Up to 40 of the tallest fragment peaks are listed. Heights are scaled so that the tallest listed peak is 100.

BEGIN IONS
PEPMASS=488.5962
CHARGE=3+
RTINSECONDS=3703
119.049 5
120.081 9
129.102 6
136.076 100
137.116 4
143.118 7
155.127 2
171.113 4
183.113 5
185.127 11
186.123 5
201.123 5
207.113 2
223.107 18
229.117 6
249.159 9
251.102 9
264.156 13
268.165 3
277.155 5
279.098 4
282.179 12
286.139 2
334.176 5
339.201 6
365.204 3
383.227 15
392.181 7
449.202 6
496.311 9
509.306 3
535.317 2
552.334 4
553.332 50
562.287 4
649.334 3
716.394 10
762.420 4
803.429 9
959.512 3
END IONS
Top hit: LDYLGVSYGLTPR[Label:13C(6)15N(4)]
Assignment confidence: 99%
Monoisotopic mass: 1462.7695 Da; Error: -1.9 ppm; Cleavages seen: 11 of 12; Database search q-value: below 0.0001; From protein: RNA cytidine acetyltransferase (NAT10, Q9H0A0); Order not shown by the fragments: L1-D2
Ion assignments: 136.076: immonium Y; 553.332: y5; 223.107: SY-CO internal; 383.227: y3; 282.179: y2; 185.127: y1; 716.394: y6; 496.311: y4; 249.159: YL-CO internal; 803.429: y7; 251.102: SY internal; 143.118: LG-CO internal; 392.181: b3; 229.117: b2; 449.202: DYLG internal; 201.123: a2; 183.113: y3-H2O(2+); 277.155: YL internal; 334.176: YLG internal; 171.113: LG internal; 279.098: DY internal; 562.287: b5; 959.512: y9; 268.165: y5-H2O(2+); 535.317: y5-H2O

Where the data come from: Sample source (organism): Homo sapiens. Sample details: strain: HEK293T; material: nuclear extract pull-down; extract: mononucleosome pull-down, in-gel digest; bait: H2AK119ub1 mononucleosome and unmodified H2A mononucleosome mixed. Proteins were cut into peptides with trypsin. Instrument and fragmentation method: Q Exactive, HCD.